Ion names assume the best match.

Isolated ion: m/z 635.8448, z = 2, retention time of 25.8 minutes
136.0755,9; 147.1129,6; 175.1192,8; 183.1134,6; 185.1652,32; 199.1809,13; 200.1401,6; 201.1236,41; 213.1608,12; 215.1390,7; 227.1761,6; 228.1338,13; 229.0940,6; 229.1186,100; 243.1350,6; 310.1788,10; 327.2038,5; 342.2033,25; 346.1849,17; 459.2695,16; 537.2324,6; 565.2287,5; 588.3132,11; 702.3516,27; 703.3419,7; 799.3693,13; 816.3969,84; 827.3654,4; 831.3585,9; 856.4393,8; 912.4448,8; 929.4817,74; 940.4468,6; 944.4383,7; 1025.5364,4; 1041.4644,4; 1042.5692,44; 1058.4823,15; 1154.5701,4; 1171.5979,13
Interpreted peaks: b2 (229.1186); y7 (816.3969); y8 (929.4817); y9 (1042.5692); a2 (201.1236); y6 (702.3516); b3 (342.2033); y3 (346.1849); y4 (459.2695); internal IL-CO (199.1809); y10 (1171.5979); internal LN (228.1338); y7-NH3 (799.3693); y5 (588.3132); y8-NH3 (912.4448); y1 (175.1192); internal EI-CO (215.1390); internal EI (243.1350); internal IL (227.1761); internal LN-CO (200.1401); internal NN (229.0940); y9-NH3 (1025.5364); y10-NH3 (1154.5701)
Best candidate: VEILNNELGNR (confidence 99%)
Modifications: none
Share of listed intensity explained: 78%
Cleavages seen: 9 of 10
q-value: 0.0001
Observed mass: 1269.675 Da
Residues the ladder does not order: G9-N10

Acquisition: The study characterises S-adenosylmethionine synthetase (PfSAMS) of Plasmodium falciparum with a conditional knockdown and proximity-dependent biotin identification (BioID). Parasite lines expressing PfSAMS fused to GFP-BirA were biotin-labelled, and biotinylated proteins from schizonts or gametocytes were enriched on streptavidin and compared with controls to define the PfSAMS interaction network. Sample details: organism: Plasmodium falciparum; strain: NF54; extract: streptavidin pull-down of biotinylated proteins; method: nanoLC-MS/MS Orbitrap Exploris 480 DDA positive mode. For digestion, trypsin was used. Frag. method: HCD.